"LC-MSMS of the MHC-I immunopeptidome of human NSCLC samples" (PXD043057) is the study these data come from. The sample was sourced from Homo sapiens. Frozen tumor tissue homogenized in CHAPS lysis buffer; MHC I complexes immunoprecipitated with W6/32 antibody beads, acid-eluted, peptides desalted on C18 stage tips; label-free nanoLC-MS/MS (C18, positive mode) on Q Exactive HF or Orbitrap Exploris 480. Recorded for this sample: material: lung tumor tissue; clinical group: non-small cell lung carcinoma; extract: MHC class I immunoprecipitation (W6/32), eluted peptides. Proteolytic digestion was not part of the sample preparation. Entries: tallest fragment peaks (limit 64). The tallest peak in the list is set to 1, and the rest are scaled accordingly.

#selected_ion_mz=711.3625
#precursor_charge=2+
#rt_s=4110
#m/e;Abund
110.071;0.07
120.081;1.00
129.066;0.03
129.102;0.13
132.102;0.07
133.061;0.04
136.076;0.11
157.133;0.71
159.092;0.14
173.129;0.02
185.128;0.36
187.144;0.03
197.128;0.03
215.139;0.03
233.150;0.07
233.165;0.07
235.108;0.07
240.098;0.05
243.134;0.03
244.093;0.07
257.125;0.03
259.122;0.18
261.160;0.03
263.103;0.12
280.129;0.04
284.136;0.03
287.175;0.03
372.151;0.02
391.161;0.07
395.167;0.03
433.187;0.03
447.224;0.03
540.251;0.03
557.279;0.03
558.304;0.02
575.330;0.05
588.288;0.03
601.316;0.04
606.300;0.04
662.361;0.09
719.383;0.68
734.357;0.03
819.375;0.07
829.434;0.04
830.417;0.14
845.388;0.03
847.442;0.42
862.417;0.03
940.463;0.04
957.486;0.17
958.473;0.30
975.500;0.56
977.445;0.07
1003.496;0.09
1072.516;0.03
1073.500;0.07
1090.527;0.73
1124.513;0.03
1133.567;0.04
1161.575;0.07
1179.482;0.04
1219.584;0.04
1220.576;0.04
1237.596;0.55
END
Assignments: 120.081 is immonium F, 1090.527 is y9, 157.133 is a2, 719.383 is y6, 975.500 is y8, 1237.596 is y10, 847.442 is y7, 185.128 is b2, 958.473 is y8-NH3, 957.486 is y8-H2O, 830.417 is y7-NH3, 159.092 is immonium W, 263.103 is internal FD, 662.361 is y5, 1003.496 is b9, 132.102 is y1, 233.165 is internal LF-CO, 235.108 is internal FD-CO, 391.161 is internal FDQ, 244.093 is internal DQ, 233.150 is y2, 1073.500 is y9-NH3, 575.330 is y4, 1220.576 is y10-NH3, 829.434 is y7-H2O, 1219.584 is y10-H2O, 215.139 is y2-H2O, 1072.516 is y9-H2O, 261.160 is internal LF, 447.224 is b4, 257.125 is internal QQ, 558.304 is y4-NH3, 372.151 is internal DQQ
Suggested sequence: ALFDQQGSRWTL - firm
Chemical formula: C64H96N18O19
Taxon: Homo sapiens
Measured neutral mass: 1420.710 Da
Order not shown by the fragments: A1-L2